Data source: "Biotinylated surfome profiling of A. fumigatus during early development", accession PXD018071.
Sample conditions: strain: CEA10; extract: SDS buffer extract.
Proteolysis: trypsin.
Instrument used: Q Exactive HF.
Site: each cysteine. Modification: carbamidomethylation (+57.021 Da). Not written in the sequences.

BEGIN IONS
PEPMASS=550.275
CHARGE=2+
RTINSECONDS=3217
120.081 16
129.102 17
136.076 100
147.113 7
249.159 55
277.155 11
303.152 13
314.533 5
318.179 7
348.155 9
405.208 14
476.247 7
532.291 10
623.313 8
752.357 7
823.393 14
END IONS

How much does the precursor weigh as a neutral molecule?
Mass (neutral) 1098.535 Da, computed as (m/z − 1.00728) × 2.

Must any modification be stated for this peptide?
No, there is none to report.

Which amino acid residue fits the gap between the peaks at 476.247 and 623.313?
Measured gap 147.066 versus residue mass 147.068: a match to phenylalanine (F).

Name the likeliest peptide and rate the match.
{"YLAEFASGNK": "99%"}

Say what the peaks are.
147.113 [y1 +K], 318.179 [y3 +GN], 405.208 [y4 +S], 476.247 [y5 +A], 623.313 [y6 +F], 752.357 [y7 +E], 823.393 [y8 +A], 277.155 [b2 +YL], 129.102 [y1-H2O], 303.152 [y6-H2O 2+], 249.159 [a2], 348.155 [internal AEF], 120.081 [F immonium], 136.076 [Y immonium]

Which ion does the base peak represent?
m/z 136.076: Y immonium, the immonium ion of tyrosine.

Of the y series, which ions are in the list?
y1, y3, y4, y5, y6, y7 and y8.